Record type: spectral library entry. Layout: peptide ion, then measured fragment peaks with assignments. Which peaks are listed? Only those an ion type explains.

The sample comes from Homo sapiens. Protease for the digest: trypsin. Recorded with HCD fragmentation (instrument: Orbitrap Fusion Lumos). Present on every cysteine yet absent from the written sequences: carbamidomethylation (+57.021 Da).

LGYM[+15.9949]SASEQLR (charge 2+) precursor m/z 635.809
[136.076,571] imm. Y;[171.113,60] b2;[175.119,153] y1;[193.098,61] internal GY-CO;
[221.093,59] internal GY;[235.076,44] internal M[+15.9949]S;[288.205,45] y2;[311.107,61] internal YM[+15.9949];
[334.178,189] b3;[368.129,62] internal GYM[+15.9949];[386.703,40] y7-H2O^2+;[416.263,78] y3;
[460.221,40] y8-H2O^2+;[469.226,65] y8^2+;[481.213,58] b4;[518.759,75] y9-CH4SO^2+;
[541.755,44] y9-H2O^2+;[545.308,65] y4;[550.759,60] y9^2+;[551.260,63] y9^2+ iso1;
[603.814,37] parent-CH4SO^2+;[626.806,56] parent-H2O^2+;[632.340,378] y5;[703.378,315] y6;
[772.399,103] y7-H2O;[790.410,1000] y7;[873.447,204] y8-CH4SO;[937.446,246] y8;
[1093.532,79] y10-CH4SO;[1100.506,40] y9;[1157.534,142] y10
Probability: 0.99

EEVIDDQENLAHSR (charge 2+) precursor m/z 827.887
[175.120,111] y1;[231.098,138] a2;[241.083,107] b2-H2O;[259.094,708] b2;
[262.152,278] y2;[328.188,66] internal VID;[340.152,136] b3-H2O;[358.163,441] b3;
[399.212,314] y3;[453.236,55] b4-H2O;[470.249,276] y4;[535.257,73] y9^2+;
[583.335,77] y5;[592.771,87] y10^2+;[649.314,191] y11^2+;[697.378,215] y6;
[698.848,233] y12^2+;[818.886,255] parent-H2O^2+;[937.455,86] y8-NH3;[954.479,291] y8;
[1052.481,51] y9-NH3;[1069.506,385] y9;[1167.511,132] b10-H2O;[1184.533,1000] y10;
[1297.617,436] y11;[1396.685,59] y12;[1397.690,68] y12 iso1
Probability: 0.99

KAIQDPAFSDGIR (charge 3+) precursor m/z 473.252
[120.081,1000] imm. F;[175.119,324] y1;[200.140,189] b2;[327.186,90] b6^2+;
[345.226,557] y3;[460.253,139] y4;[547.286,804] y5;[556.312,841] b5;
[694.355,660] y6;[724.403,573] b7;[765.395,168] y7;[862.447,86] y8
Probability: 0.99

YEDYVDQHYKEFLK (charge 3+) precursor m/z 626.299
[120.081,61] imm. F;[129.102,102] y1-H2O;[130.087,65] y1-NH3;[136.076,1000] imm. Y;
[147.113,147] y1;[251.104,99] internal DY-CO;[260.198,85] y2;[265.119,457] a2;
[279.098,95] internal DY;[293.114,177] b2;[378.168,48] internal DYV;[407.266,67] y3;
[408.142,99] b3;[536.312,29] y4;[537.793,55] y8-H2O^2+;[546.796,31] y8^2+;
[547.301,34] y8^2+ iso1;[604.312,99] y9^2+;[653.848,86] y10^2+;[654.348,136] y10^2+ iso1;
[664.406,56] y5;[735.376,75] y11^2+;[735.880,98] y11^2+ iso1;[784.384,42] y12-NH3^2+;
[792.892,327] y12^2+;[793.394,392] y12^2+ iso1;[827.470,62] y6;[848.408,89] y13-H2O^2+;
[857.414,155] y13^2+;[964.529,74] y7;[1207.615,88] y9
Probability: 0.99

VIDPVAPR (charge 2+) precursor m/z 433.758
[158.093,14] y1-NH3;[169.134,33] internal PV-CO;[175.119,42] y1;[185.093,35] internal DP-CO;
[185.165,532] a2;[197.129,22] internal PV;[201.124,21] internal ID-CO;[213.087,21] internal DP;
[213.161,121] b2;[229.119,23] internal ID;[255.146,58] y2-NH3;[268.166,18] internal PVA;
[270.170,166] y5^2+;[272.173,55] y2;[312.157,19] internal DPV;[326.184,29] y3-NH3;
[327.684,18] y6^2+;[328.188,63] b3;[343.210,96] y3;[424.759,13] parent-H2O^2+;
[442.279,100] y4;[522.307,21] y5-NH3;[539.333,1000] y5;[636.351,20] y6-H2O;
[654.361,377] y6;[767.444,36] y7
Probability: 0.99